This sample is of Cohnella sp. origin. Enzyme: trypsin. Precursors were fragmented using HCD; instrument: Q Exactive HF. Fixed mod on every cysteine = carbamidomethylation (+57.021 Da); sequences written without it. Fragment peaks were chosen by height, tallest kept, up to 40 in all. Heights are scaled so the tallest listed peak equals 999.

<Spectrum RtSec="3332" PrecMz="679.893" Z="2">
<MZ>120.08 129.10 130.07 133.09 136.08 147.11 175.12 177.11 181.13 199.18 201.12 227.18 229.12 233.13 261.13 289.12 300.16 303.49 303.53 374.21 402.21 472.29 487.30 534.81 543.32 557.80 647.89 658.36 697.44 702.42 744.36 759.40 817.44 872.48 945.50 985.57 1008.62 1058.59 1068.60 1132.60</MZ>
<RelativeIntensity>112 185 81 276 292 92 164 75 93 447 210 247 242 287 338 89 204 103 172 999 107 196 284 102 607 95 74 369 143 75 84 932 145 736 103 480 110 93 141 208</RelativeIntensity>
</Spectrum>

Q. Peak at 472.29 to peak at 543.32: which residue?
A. Gap of 71.03 observed, consistent with residue mass 71.04 for alanine (A).

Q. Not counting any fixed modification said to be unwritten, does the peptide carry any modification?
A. Yes, it is modified: oxidation on M3.

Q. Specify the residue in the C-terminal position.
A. Arginine, written R.

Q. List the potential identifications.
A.
1. LIM[+15.9949]LLTDAPSIR: 99%

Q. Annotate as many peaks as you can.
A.
175.12  y1
199.18  a2
201.12  internal-SI
227.18  b2
233.13  internal-IM[+15.9949]-CO
261.13  internal-IM[+15.9949]
374.21  b3
472.29  y4
487.30  b4
543.32  y5
557.80  y10-H2O^2
647.89  prec-CH4SO^2
658.36  y6
759.40  y7
872.48  y8
985.57  y9
1068.60  y10-CH4SO
1132.60  y10